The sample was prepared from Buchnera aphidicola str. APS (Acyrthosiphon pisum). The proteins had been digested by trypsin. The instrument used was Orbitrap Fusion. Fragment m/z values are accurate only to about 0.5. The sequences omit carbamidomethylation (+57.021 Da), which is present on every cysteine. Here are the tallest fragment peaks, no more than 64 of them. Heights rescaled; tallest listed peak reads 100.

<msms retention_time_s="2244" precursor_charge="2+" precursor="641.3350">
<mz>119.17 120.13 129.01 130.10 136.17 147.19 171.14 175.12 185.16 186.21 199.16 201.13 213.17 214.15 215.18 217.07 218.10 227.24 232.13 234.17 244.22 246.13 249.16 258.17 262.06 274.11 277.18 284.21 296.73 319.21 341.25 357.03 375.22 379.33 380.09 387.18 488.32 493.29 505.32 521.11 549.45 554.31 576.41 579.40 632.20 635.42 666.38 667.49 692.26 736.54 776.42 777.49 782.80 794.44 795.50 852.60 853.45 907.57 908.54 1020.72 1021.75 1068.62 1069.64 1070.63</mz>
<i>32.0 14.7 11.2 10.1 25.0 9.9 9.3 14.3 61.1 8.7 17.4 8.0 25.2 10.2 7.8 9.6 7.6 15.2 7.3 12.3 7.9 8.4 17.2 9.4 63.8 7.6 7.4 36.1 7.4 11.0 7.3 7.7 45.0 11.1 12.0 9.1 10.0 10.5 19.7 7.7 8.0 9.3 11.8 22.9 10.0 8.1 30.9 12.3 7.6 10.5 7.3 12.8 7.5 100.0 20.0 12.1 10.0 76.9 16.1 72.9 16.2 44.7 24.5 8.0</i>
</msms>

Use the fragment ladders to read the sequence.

Precursor at m/z 641.3350 and 2+, hence neutral mass 1280.655 Da.

y ions, from the C-terminus, starting at water plus a proton (19.018):
y1 175.12: +156.10 = R
y2 232.13: +57.01 = G
y3 379.33: +147.20 = F
y5 579.40: +200.07 = tentatively A + E, or L/I + S, or T + V, order unknown
y6 666.38: +86.98 = S
y7 794.44: +128.06 = K/Q
y8 907.57: +113.13 = L/I
y9 1020.72: +113.15 = L/I
What remains between the final y ion and the whole peptide (MH+)? 260.94 = tentatively C(+57.02) + T, or F + N, or M(+15.99) + N, order unknown

Take a proton (1.007) as the start and read the b series from the N-terminus:
b2 262.06: +261.05 = tentatively C(+57.02) + T, or F + N, or M(+15.99) + N, order unknown
b3 375.22: +113.16 = L/I
b4 488.32: +113.10 = L/I

So far the sequence reads [261.05 Da]LL(K/Q)S[200.07 Da]FGR, with masses in place of the unread parts. L is written for L/I.

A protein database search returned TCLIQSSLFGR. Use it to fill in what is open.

261.05 = TC(+57.02) (calculated 261.078)
200.07 = SL (calculated 200.116)
Whole peptide: calculated 1280.655 Da, measured 1280.655.

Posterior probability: 99%
Peak annotations: 120.13 imm F | 175.12 y1 | 232.13 y2 | 234.17 a2 | 244.22 b2-H2O | 262.06 b2 | 375.22 b3 | 379.33 y3 | 488.32 b4 | 579.40 y5 | 666.38 y6 | 667.49 y6 iso1 | 776.42 y7-H2O | 794.44 y7 | 795.50 y7 iso1 | 907.57 y8 | 908.54 y8 iso1 | 1020.72 y9 | 1021.75 y9 iso1